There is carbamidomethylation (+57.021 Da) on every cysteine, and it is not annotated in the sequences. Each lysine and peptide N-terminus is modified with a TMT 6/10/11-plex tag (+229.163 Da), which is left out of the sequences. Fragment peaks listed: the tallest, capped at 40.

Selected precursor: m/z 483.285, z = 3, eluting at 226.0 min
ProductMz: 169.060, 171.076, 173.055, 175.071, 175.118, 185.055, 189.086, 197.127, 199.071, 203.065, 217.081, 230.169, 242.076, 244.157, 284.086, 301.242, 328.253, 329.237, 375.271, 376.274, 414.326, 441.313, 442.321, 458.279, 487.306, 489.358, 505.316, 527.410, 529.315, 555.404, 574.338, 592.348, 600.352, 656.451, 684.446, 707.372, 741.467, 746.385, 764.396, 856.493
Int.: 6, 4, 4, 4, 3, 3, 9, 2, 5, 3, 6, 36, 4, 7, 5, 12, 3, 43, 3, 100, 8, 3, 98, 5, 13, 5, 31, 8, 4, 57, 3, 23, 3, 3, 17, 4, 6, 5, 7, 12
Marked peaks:
  173.055 GD internal
  175.071 DS-CO internal
  185.055 DS-H2O internal
  189.086 SE-CO internal
  199.071 SE-H2O internal
  203.065 DS internal
  217.081 SE internal
  230.169 intact tag
  244.157 y(2)-H2O^2
  301.242 a(1)
  329.237 b(1)
  376.274 y(1)
  414.326 a(2)
  442.321 b(2)
  487.306 y(2)-H2O
  505.316 y(2)
  527.410 a(3)
  555.404 b(3)
  574.338 y(3)-H2O
  592.348 y(3)
  656.451 a(4)
  684.446 b(4)
  707.372 y(4)
  741.467 b(5)
  746.385 y(5)-H2O
  764.396 y(5)
  856.493 b(6)
Suggested sequence: VLIEGDSEK
ID confidence: confident
Chemical formula: C58[13C]8H112N12[15N]2O21; Theoretical neutral mass: 1446.8336 Da; Matched intensity: 92%; Cleavages seen: 8 of 8; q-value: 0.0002; Protein: Uncharacterized protein (CHLRE_05g233050v5, A8JG73); Position in protein: 127-135; Order taken from the database: none

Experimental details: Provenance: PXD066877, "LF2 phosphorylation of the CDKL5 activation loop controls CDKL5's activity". The sample was sourced from Chlamydomonas reinhardtii. Conditions of this sample: method: TMT 6-plex, Q Exactive Plus. The digestion used trypsin. Ions fragmented via HCD.